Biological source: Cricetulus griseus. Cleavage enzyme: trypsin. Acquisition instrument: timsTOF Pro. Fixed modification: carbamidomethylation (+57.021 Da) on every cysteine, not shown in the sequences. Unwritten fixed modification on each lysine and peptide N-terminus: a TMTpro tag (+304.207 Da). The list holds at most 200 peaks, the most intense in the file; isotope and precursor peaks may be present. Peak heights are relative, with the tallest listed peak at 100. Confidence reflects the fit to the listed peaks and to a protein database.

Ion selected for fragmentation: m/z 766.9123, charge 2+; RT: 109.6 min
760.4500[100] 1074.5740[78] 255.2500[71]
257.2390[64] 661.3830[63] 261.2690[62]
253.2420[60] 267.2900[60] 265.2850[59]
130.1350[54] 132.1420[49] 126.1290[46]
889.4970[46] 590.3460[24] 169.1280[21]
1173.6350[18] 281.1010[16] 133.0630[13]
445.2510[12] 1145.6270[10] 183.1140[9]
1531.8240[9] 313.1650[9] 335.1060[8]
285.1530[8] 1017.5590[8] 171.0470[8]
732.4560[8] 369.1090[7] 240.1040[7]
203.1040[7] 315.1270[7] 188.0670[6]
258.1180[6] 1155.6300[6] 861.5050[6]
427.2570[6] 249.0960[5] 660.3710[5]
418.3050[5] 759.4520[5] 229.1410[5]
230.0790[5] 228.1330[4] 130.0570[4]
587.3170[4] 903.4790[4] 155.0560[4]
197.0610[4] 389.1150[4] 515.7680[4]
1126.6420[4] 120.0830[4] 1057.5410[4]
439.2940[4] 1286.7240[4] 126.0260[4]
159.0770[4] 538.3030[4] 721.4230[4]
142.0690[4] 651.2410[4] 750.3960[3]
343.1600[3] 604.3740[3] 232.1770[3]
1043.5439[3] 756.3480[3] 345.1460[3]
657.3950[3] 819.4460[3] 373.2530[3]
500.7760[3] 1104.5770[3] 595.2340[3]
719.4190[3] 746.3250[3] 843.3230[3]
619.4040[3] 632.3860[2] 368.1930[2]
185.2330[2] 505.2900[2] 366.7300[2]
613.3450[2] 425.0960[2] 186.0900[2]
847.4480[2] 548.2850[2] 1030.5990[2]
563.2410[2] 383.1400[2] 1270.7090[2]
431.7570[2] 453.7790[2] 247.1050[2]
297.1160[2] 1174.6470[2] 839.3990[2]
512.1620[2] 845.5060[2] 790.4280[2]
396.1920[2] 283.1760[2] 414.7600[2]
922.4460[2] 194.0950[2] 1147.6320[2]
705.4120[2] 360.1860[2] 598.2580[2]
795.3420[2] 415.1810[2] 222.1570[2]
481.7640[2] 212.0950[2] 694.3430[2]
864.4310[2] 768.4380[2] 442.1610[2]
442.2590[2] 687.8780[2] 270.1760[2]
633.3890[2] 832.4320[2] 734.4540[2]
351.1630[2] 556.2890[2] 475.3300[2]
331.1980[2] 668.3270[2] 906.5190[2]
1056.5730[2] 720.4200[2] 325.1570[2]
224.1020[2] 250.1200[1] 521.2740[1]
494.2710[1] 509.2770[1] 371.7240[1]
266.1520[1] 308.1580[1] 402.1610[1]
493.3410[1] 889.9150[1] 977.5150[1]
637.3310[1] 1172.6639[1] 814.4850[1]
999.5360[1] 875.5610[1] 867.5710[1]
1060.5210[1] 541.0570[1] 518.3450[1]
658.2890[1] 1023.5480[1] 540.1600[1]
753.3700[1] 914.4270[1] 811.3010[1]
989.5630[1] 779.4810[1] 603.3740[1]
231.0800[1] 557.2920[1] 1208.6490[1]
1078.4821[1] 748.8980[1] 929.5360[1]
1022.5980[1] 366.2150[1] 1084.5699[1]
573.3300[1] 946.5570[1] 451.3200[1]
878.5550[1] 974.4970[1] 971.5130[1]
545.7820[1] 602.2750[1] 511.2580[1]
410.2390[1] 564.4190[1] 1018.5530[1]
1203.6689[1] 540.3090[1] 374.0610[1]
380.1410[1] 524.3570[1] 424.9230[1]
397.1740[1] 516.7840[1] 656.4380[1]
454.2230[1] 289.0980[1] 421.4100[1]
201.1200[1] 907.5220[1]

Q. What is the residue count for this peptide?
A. The peptide has 12 residues.

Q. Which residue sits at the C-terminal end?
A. N (asparagine).

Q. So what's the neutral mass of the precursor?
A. By the relation M = (m/z − 1.00728) × 2, M is 1531.810 Da.

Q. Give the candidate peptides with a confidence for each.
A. {"LGDAVEQGVINN": "99%"}

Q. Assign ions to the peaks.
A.
mz,ion
760.4500,b5
1074.5740,b8
661.3830,b4
130.1350,reporter
132.1420,reporter
126.1290,reporter
889.4970,b6
590.3460,b3
1173.6350,b9
285.1530,int. QGV
1017.5590,b7
732.4560,a5
315.1270,int. EQG
1155.6300,b9-H2O
861.5050,a6
418.3050,b1
230.0790,y2-NH3
1057.5410,b8-NH3
1286.7240,b10
343.1600,y3-NH3
756.3480,y7-NH3
247.1050,y2
1174.6470,b9+i
360.1860,y3
415.1810,int. DAVE
633.3890,a4
1056.5730,b8-H2O
999.5360,b7-H2O
989.5630,a7
231.0800,y2-NH3+i

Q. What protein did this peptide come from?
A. Glycine--tRNA ligase (Gars1, A0A9J7JZ26), residues 388 to 399; it is shared, with other genes numbering 1.

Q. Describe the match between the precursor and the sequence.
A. Compared with the calculated m/z (766.9156), the error amounts to -4.3 ppm.

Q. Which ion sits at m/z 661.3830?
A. The peak at m/z 661.3830 is the ion b4, which here means the first 4 residues (LGDA), charge 1+.